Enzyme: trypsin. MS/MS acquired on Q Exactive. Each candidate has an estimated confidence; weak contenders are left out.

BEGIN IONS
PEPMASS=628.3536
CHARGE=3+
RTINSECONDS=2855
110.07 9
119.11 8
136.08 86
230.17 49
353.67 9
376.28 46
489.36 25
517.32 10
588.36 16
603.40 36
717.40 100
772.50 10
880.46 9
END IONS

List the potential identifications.
(tmt)-SISAEYEATVNLK(tmt)
Posterior probability: 99%
Next best: none found

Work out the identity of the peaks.
m/z 717.40: b5
m/z 136.08: Imm-Y
m/z 230.17: cleaved tag
m/z 376.28: y1
m/z 603.40: y3
m/z 489.36: y2
m/z 588.36: b4
m/z 517.32: b3
m/z 880.46: b6

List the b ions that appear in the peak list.
b3, b4, b5 and b6.

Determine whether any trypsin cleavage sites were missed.
Zero.